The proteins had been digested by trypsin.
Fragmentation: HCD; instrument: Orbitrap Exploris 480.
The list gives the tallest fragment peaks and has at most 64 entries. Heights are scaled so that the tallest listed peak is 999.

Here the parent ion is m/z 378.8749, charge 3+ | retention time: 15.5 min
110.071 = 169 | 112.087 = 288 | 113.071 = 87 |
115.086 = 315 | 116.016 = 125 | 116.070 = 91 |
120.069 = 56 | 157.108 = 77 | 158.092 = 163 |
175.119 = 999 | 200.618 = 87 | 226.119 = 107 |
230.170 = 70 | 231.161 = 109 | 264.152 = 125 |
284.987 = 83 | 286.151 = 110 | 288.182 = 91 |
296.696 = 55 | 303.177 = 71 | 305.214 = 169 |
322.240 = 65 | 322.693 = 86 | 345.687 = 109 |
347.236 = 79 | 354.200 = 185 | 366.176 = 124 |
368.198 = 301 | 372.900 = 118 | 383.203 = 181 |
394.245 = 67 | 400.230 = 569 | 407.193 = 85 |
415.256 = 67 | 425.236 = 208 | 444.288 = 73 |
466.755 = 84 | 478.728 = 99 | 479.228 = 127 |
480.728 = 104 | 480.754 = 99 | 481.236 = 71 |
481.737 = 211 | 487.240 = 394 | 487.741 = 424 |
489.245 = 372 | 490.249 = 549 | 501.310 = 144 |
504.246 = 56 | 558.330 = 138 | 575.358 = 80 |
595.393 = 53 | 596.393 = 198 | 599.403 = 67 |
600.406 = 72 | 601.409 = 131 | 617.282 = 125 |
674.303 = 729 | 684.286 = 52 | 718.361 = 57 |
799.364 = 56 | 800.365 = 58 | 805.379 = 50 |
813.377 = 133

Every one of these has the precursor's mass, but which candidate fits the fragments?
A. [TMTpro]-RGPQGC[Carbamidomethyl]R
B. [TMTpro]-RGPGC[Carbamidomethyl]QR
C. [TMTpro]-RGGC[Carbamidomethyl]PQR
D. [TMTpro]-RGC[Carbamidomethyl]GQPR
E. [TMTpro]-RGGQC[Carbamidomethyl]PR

C fits best.

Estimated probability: 0.99
Peak assignments:
- 175.119: y1
- 303.177: y2
- 400.230: y3
- 200.618: y3++
- 617.282: y5
- 674.303: y6
- 231.161: b1++
- 575.358: b3
- 288.182: b3++
- 368.198: b4++
- 480.754: b6++
- 157.108: y1-H2O
- 158.092: y1-NH3
- 286.151: y2-NH3
- 383.203: y3-NH3
- 501.310: b2-NH3
- 558.330: b3-NH3
- 718.361: b4-NH3
- 112.087: immonium R-NH3
- 305.214: tag ion